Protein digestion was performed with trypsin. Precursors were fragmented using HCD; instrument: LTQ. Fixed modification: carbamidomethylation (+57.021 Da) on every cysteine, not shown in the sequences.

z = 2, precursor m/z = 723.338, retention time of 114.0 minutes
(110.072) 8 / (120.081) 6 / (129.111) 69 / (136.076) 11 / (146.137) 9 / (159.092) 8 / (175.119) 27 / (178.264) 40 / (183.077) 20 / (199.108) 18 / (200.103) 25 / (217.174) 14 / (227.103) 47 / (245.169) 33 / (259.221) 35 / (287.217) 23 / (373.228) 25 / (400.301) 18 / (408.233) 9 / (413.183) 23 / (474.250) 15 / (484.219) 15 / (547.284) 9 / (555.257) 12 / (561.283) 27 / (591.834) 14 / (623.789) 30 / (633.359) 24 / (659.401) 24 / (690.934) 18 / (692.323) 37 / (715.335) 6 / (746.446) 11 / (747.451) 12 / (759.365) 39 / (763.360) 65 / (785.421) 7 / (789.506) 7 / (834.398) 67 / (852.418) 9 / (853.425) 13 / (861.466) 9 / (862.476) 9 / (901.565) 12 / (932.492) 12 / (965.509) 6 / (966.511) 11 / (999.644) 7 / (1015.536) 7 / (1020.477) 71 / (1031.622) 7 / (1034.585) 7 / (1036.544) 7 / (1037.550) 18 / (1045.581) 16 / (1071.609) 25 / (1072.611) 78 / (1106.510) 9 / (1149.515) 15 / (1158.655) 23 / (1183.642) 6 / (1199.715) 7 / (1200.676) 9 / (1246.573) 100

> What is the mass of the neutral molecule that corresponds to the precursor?
Applying (m/z − 1.00728) × 2 yields 1444.661 Da.

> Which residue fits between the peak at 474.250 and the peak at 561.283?
A difference of 87.033 is observed; it matches serine (S), residue mass 87.032.

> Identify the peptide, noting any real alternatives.
AQPEWAAMSPMAR (prob. 0.99)

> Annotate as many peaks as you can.
159.09 is Imm-W | 175.12 is y1 | 183.08 is b2-NH3 | 200.10 is b2 | 413.18 is internal PEW | 474.25 is y4 | 484.22 is internal PEWA | 555.26 is internal PEWAA | 561.28 is y5 | 623.79 is y11++ | 692.32 is y6 | 763.36 is y7 | 834.40 is y8 | 1020.48 is y9 | 1149.52 is y10 | 1246.57 is y11